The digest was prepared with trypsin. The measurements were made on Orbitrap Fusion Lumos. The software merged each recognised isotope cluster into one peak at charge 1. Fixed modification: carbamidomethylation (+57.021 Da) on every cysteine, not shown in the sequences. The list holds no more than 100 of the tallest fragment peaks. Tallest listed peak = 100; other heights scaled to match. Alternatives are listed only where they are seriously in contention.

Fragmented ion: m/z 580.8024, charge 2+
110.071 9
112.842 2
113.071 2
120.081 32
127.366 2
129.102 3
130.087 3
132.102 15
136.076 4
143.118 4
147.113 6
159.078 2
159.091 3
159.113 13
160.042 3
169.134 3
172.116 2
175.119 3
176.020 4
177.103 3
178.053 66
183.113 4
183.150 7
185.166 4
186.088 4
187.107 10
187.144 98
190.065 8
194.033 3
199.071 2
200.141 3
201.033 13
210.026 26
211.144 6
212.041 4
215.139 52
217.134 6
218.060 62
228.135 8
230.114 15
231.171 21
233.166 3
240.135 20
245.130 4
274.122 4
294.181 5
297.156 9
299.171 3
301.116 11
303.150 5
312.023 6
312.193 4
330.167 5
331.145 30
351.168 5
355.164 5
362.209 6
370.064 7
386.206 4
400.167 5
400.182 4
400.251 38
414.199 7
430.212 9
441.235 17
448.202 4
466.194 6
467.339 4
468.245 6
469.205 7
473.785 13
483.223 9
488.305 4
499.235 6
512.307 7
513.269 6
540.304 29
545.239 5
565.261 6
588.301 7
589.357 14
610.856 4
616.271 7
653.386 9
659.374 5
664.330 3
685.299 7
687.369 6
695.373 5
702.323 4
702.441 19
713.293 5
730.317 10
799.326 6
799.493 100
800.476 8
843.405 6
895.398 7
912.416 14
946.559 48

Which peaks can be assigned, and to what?
y1	132.102
y2	231.171
b2	218.060
b3	331.145
b4	430.212
b5	545.239
b6	616.271
b7	730.317
b8	843.405
b7-NH3	713.293
a2	190.065
a3	303.150
a7	702.323

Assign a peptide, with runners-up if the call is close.
GCIVDANLSVL
Match confidence: 99%

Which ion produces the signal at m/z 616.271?
m/z 616.271 is labelled b6, which refers to the first 6 residues (GCIVDA), charge 1+.

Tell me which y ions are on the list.
y1 and y2.

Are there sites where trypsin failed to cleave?
Zero.

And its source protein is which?
Small ribosomal subunit protein eS6 (Rps6, P62754), residues 99 to 109.